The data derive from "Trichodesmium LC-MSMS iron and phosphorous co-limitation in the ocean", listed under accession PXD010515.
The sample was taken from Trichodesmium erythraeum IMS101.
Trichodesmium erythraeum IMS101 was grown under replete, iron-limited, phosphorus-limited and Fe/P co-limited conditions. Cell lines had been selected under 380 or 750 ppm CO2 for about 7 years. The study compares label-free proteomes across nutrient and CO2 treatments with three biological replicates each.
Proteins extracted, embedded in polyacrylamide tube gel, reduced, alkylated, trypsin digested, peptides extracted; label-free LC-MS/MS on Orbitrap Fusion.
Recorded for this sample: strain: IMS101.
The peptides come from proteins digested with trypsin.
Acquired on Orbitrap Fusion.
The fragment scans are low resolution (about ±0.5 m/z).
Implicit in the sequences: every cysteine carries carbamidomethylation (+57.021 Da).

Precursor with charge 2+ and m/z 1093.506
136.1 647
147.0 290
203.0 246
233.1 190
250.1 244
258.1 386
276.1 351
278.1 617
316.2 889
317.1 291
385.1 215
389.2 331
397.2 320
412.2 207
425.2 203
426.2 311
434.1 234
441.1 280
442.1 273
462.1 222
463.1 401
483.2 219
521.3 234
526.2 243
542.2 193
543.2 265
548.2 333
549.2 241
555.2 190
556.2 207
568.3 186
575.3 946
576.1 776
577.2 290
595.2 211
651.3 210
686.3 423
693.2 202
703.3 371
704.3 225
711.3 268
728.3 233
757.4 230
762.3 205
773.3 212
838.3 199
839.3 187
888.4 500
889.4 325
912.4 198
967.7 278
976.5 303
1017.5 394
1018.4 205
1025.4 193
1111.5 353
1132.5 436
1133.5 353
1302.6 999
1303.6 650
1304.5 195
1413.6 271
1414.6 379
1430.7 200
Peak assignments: 136.1: Y immonium; 147.0: y1; 203.0: b2; 258.1: y2-H2O; 276.1: y2; 316.2: b3; 389.2: y3; 462.1: b4-NH3; 575.3: y4; 686.3: y5-NH3; 703.3: y5; 728.3: a6; 888.4: y7; 889.4: y7 iso1; 1017.5: y8; 1018.4: y8 iso1; 1132.5: y9; 1133.5: y9 iso1; 1302.6: y11; 1303.6: y11 iso1; 1413.6: y12-NH3; 1430.7: y12
Proposed sequence: SDIYNYQGLDEGQQWLEK
Confidence in the match: 99%
PTMs: none | Elemental formula: C97H140N24O34 | Bonds covered: 12 of 17 | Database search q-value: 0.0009 | Protein: Single-stranded nucleic acid binding R3H (Tery_4711, Q10VQ0) | Location: 5-22 | Cleavage: one end was not made by the enzyme